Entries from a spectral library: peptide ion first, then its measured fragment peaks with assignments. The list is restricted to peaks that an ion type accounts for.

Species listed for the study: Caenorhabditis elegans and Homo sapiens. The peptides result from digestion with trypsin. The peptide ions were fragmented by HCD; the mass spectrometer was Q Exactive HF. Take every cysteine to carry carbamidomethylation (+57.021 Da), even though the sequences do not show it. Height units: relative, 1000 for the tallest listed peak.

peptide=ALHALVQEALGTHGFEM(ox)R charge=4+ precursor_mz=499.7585
    picco 157.13 int. 356 "a2"
    picco 158.09 int. 154 "y1-NH3"
    picco 175.12 int. 477 "y1"
    picco 185.13 int. 206 "b2"
    picco 258.16 int. 290 "y2-CH4SO"
    picco 304.18 int. 242 "b3-H2O"
    picco 322.15 int. 116 "y2"
    picco 322.19 int. 640 "b3"
    picco 341.22 int. 152 "internal LVQ"
    picco 364.68 int. 513 "y6-CH4SO^2+"
    picco 393.22 int. 1000 "b4"
    picco 396.68 int. 488 "y6^2+"
    picco 443.71 int. 334 "y8-CH4SO^2+"
    picco 447.20 int. 107 "y7^2+"
    picco 475.71 int. 457 "y8^2+"
    picco 478.31 int. 189 "a5"
    picco 506.31 int. 828 "b5"
    picco 532.25 int. 259 "y9^2+"
    picco 534.27 int. 125 "y4-CH4SO"
    picco 535.77 int. 198 "y10-CH4SO^2+"
    picco 567.77 int. 152 "y10^2+"
    picco 591.29 int. 875 "y5-CH4SO"
    picco 605.37 int. 320 "b6"
    picco 632.29 int. 95 "y11^2+"
    picco 655.29 int. 481 "y5"
    picco 728.35 int. 323 "y6-CH4SO"
    picco 792.34 int. 164 "y6"
    picco 886.42 int. 276 "y8-CH4SO"
Posterior probability: 99%